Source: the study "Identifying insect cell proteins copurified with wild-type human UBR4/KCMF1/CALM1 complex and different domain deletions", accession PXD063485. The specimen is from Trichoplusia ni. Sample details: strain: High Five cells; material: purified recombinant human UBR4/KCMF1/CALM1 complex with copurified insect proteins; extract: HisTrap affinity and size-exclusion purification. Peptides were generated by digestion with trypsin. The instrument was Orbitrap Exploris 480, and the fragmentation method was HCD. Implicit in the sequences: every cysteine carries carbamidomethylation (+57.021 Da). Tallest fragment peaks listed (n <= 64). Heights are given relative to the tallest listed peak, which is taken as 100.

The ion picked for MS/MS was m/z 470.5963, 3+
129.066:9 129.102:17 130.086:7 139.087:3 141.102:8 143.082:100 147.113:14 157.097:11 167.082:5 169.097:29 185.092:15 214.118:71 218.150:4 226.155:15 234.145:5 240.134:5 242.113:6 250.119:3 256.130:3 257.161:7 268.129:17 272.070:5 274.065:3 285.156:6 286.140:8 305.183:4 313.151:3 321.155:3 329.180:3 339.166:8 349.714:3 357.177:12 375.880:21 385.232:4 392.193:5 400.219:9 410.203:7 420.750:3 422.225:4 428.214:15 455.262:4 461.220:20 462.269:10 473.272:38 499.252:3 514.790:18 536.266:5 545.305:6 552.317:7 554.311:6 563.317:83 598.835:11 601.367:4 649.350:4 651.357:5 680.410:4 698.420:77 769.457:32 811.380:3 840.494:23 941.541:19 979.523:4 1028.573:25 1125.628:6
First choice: AAAAPSTAAPKPASAK (99%)
PTMs: none
Chemical formula: C61H104N18O20
Calculated monoisotopic mass: 1408.7674 Da
Precursor error: -0.3 ppm
Cleavages seen: 13 of 15
Protein match: 60S ribosomal protein L23a (LOC113507000, A0A7E5WZK0)
Protein positions: 34-49
Precursor neutral mass: 1408.767 Da
Stretches of unproven order: P12-A13
Identified fragments:
y1-H2O 129.102
y1-NH3 130.086
int(AP-CO) 141.102
b2 143.082
y1 147.113
int(PS-CO) 157.097
int(PS-H2O) 167.082
int(AP) 169.097
int(PS) 185.092
b3 214.118
y2 218.150
int(PK) 226.155
int(AAP) 240.134
int(APS) 256.130
a4 257.161
int(PST-H2O) 268.129
b4 285.156
int(PST) 286.140
y3 305.183
y7^2 349.714
int(APST) 357.177
y8^2 385.232
y9^2 420.750
int(PSTAA) 428.214
y5-H2O 455.262
y10-H2O^2 462.269
y5 473.272
y11^2 514.790
int(PKPASA) 552.317
y12-H2O^2 554.311
y12^2 563.317
y13^2 598.835
y6 601.367
y7-H2O 680.410
y7 698.420
y8 769.457
y9 840.494
y10 941.541
y11 1028.573
y12 1125.628